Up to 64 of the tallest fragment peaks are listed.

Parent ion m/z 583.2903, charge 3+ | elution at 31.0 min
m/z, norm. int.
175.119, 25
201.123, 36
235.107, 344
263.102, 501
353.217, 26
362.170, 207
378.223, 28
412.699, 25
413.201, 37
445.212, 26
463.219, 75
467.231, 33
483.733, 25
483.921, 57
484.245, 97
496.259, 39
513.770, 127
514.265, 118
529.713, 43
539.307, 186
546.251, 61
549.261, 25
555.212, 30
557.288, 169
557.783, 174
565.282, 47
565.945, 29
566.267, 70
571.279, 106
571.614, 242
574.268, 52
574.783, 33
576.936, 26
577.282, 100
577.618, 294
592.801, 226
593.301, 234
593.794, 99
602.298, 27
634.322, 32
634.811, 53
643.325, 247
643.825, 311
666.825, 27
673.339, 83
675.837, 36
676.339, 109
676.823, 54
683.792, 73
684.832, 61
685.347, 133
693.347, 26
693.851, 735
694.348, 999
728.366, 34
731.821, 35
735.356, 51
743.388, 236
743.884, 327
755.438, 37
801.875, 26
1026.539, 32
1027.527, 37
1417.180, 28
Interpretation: DFVTTASPSLQHTTSR
Chance of being right: 99%
Chemical formula: C74H118N22O27
Calculated mass: 1746.8537 Da
Mass error: -2.6 ppm
Share of listed intensity explained: 72%
Precursor neutral mass: 1746.849 Da
Order taken from the database: D1-F2, P8-T13, T14-S15
Identified fragments: 175.119 [y1], 1026.539 [y9], 513.770 [y9++], 557.288 [y10++], 592.801 [y11++], 643.325 [y12++], 693.851 [y13++], 743.388 [y14++], 263.102 [b2], 362.170 [b3], 463.219 [b4], 693.347 [b13++], 634.322 [y12-H2O++], 634.811 [y12-NH3++], 685.347 [y13-NH3++], 445.212 [b4-H2O], 546.251 [b5-H2O], 684.832 [b13-NH3++], 735.356 [b14-NH3++], 235.107 [a2], 577.282 [prec-H2O+++], 577.618 [prec-NH3+++], 201.123 [int(VT)], 593.301 [y11++ isotope], 643.825 [y12++ isotope], 694.348 [y13++ isotope], 743.884 [y14++ isotope]

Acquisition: Conditions of this sample: run type: standard. Peptides were fragmented with HCD. Source: synthetic peptides.